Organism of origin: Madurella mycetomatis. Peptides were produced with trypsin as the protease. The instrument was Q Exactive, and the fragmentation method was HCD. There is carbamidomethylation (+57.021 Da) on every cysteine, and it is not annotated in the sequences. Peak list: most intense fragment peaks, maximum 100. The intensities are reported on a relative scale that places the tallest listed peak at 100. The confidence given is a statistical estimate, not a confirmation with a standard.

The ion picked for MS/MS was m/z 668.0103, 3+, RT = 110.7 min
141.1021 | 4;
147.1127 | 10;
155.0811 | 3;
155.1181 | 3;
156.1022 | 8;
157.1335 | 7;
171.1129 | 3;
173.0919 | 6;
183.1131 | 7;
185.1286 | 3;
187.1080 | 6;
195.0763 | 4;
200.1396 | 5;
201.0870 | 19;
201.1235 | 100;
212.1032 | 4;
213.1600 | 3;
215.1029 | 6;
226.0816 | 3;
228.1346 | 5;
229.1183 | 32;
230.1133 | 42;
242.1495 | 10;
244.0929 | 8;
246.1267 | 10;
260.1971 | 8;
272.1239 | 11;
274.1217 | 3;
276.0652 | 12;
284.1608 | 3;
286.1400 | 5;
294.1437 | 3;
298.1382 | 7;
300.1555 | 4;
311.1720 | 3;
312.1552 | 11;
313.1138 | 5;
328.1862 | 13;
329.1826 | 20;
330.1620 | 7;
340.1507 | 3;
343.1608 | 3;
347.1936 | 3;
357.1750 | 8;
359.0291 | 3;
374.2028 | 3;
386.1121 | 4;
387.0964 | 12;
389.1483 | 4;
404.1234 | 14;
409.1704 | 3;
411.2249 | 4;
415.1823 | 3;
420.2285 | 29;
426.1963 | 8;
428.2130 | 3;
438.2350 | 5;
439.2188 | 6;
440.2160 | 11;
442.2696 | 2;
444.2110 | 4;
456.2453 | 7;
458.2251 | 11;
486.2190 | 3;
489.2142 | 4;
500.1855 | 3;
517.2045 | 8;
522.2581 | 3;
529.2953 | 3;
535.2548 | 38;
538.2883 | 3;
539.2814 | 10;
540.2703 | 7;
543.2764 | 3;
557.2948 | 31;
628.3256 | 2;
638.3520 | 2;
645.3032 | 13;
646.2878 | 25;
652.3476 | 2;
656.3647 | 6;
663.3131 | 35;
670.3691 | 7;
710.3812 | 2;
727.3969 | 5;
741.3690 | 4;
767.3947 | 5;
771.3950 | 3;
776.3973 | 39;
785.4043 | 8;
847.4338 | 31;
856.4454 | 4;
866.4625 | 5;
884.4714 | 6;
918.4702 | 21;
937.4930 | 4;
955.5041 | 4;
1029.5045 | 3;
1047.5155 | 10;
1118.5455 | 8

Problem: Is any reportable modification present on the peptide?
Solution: No modifications to list.

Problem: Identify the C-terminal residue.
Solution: Lysine (K).

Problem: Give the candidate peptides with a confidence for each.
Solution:
1. DITQVLDVAEAALQDCIK - 99%

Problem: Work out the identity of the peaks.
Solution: 147.1127 is y1 | 157.1335 is int. AL-CO | 171.1129 is int. VA | 173.0919 is int. AE-CO | 185.1286 is int. AL | 187.1080 is int. DV-CO | 200.1396 is int. QV-CO | 201.0870 is int. AE | 201.1235 is a2 | 212.1032 is int. TQ-H2O | 213.1600 is int. VL | 215.1029 is int. DV | 228.1346 is int. QV | 229.1183 is b2 | 230.1133 is int. TQ | 242.1495 is int. LQ | 244.0929 is int. QD | 246.1267 is int. CI-CO | 260.1971 is y2 | 272.1239 is int. AEA | 274.1217 is int. CI | 276.0652 is int. DC | 286.1400 is int. DVA | 300.1555 is int. VAE | 311.1720 is int. TQV-H2O | 312.1552 is b3-H2O | 328.1862 is int. VLD | 329.1826 is int. TQV | 330.1620 is b3 | 343.1608 is int. AEAA | 357.1750 is int. LQD | 389.1483 is int. DCI | 404.1234 is int. QDC | 415.1823 is int. DVAE | 420.2285 is y3 | 428.2130 is int. ALQD | 440.2160 is b4-H2O | 442.2696 is int. ITQV | 456.2453 is int. QVLD | 458.2251 is b4 | 517.2045 is int. LQDC | 529.2953 is a5 | 535.2548 is y4 | 539.2814 is b5-H2O | 540.2703 is b5-NH3 | 557.2948 is b5 | 645.3032 is y5-H2O | 646.2878 is y5-NH3 | 663.3131 is y5 | 767.3947 is b7-H2O | 776.3973 is y6 | 785.4043 is b7 | 847.4338 is y7 | 866.4625 is b8-H2O | 884.4714 is b8 | 918.4702 is y8 | 937.4930 is b9-H2O | 955.5041 is b9 | 1029.5045 is y9-H2O | 1047.5155 is y9 | 1118.5455 is y10